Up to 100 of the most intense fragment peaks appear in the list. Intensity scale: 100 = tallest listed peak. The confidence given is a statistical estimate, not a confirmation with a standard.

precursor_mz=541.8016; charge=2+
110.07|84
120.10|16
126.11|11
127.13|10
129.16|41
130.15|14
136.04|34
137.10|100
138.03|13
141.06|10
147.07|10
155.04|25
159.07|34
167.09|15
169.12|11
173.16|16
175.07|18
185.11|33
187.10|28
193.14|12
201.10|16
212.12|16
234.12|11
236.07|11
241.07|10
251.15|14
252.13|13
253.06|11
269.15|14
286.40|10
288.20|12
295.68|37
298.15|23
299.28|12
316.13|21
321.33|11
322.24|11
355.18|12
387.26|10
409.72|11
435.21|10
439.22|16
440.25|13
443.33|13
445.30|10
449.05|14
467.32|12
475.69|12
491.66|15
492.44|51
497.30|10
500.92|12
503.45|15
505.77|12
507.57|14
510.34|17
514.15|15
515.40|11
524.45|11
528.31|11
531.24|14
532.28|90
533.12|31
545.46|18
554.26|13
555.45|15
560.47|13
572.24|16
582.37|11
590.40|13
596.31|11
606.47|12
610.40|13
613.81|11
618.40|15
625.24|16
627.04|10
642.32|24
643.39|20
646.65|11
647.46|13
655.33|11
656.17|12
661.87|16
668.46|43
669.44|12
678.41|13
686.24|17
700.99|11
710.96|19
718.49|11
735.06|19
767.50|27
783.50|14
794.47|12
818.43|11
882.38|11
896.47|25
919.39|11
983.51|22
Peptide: VSEVK[+8.0142]PSYR[+10.0083] - 99%
Modifications: a heavy SILAC label on K5 and a heavy SILAC label on R9
Chemical formula: C35[13C]12H77N7[15N]6O15
Monoisotopic mass: 1081.5887 Da
Error: -0.0 ppm
Stretches of unproven order: S7-Y8
Annotated peaks:
y4	532.28
y8^2+	492.44
y5	668.46
a2	159.07
imm Y	136.04
y1	185.11
b2	187.10
y6	767.50
y7	896.47
b3-18	298.15
y8	983.51
b3	316.13
y1-18	167.09
a3	288.20
y5 isotope	669.44
b2-18	169.12
y3	435.21

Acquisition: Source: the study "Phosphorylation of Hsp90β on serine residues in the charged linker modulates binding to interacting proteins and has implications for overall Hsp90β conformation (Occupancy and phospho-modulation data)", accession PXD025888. The sample comes from Homo sapiens. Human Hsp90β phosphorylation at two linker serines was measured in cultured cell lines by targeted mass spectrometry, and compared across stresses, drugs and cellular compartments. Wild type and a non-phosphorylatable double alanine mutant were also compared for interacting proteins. Spectrometer: Orbitrap Fusion. MS2 resolution: low (0.5 m/z tolerance).